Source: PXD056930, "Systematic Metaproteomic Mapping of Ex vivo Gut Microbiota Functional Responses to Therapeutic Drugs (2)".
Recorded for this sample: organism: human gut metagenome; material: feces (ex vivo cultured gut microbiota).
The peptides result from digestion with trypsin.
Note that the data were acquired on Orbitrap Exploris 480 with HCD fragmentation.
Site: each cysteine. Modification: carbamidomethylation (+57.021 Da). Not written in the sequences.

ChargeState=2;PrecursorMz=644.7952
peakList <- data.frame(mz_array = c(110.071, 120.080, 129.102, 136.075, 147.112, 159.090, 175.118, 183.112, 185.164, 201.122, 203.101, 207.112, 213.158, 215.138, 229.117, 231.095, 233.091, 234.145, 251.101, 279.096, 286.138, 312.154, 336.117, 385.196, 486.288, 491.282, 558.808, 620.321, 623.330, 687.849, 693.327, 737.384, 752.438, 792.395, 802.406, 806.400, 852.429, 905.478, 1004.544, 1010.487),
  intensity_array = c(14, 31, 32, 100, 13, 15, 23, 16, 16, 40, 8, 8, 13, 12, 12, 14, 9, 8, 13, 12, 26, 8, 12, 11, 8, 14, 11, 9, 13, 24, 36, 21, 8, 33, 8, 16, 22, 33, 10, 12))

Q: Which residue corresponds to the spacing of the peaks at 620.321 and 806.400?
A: Delta = 186.079; match: tryptophan (W) (residue mass 186.079).

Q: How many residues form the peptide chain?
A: 11 residues.

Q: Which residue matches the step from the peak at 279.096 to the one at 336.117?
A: Gap of 57.021 observed, consistent with residue mass 57.021 for glycine (G).

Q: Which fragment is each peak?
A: [(147.112, "y1"), (234.145, "y2"), (491.282, "y5"), (620.321, "y6"), (806.400, "y7"), (1010.487, "y9"), (279.096, "b2"), (336.117, "b3"), (129.102, "y1-H2O"), (251.101, "a2"), (120.080, "imm F"), (136.075, "imm Y"), (159.090, "imm W")]

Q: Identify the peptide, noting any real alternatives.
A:
- YDGFWESGLSK 99%
Apparently also in the isolation window: GDIVLVGQEFGR, charge 2, m/z 645.35; its peaks: y1 175.118, b3 286.138, y6 693.327, y7 792.395, y8 905.478, y9 1004.544